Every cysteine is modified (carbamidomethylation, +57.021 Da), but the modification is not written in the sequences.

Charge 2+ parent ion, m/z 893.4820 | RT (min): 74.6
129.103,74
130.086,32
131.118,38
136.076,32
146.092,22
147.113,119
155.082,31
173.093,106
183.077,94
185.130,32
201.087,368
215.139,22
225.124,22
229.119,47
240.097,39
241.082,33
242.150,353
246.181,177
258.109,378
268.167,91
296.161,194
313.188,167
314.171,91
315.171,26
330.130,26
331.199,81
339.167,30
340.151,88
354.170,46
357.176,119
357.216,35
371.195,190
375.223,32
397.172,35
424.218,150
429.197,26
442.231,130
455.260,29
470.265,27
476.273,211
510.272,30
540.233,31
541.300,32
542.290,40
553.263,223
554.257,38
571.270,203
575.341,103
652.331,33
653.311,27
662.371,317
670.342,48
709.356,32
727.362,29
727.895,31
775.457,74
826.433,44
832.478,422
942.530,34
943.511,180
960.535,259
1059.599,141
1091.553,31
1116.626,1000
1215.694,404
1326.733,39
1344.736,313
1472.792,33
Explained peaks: 147.113 is y1 | 246.181 is y2 | 375.223 is y3 | 476.273 is y4 | 575.341 is y5 | 662.371 is y6 | 775.457 is y7 | 832.478 is y8 | 960.535 is y9 | 1059.599 is y10 | 1116.626 is y11 | 1215.694 is y12 | 1344.736 is y13 | 1472.792 is y14 | 201.087 is b2 | 314.171 is b3 | 442.231 is b4 | 571.270 is b5 | 670.342 is b6 | 727.362 is b7 | 826.433 is b8 | 129.103 is y1-H2O | 130.086 is y1-NH3 | 357.216 is y3-H2O | 942.530 is y9-H2O | 943.511 is y9-NH3 | 1326.733 is y13-H2O | 727.895 is y14-H2O++ | 183.077 is b2-H2O | 296.161 is b3-H2O | 424.218 is b4-H2O | 553.263 is b5-H2O | 652.331 is b6-H2O | 653.311 is b6-NH3 | 709.356 is b7-H2O | 173.093 is a2 | 185.130 is int(AL) | 229.119 is int(EV) | 240.097 is int(QE-H2O) | 242.150 is int(LQ) | 258.109 is int(QE) | 313.188 is int(ALQ) | 339.167 is int(QEV-H2O) | 357.176 is int(QEV) | 371.195 is int(LQE)
Plausible peptides:
1) EALQEVGVQGLSVTEVK - 0.99
Modified residues: none; Monoisotopic mass: 1784.9520 Da; Protein: Nitrogen regulatory protein P-II (Pden_4461, A1BAI1); Location: 18-34; Precursor neutral mass: 1784.949 Da; Order not shown by the fragments: E1-A2

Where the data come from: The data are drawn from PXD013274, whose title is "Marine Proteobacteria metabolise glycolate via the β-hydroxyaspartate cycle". The biological source of the sample is Paracoccus denitrificans PD1222. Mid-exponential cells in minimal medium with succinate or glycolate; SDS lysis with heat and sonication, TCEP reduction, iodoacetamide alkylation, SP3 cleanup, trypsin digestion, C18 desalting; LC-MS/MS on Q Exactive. Conditions of this sample: strain: PD1222; material: cells; time: mid-exponential phase; extract: SDS lysate, tryptic peptides (SP3). Proteins were proteolysed with trypsin. For these measurements the instrument was Q Exactive.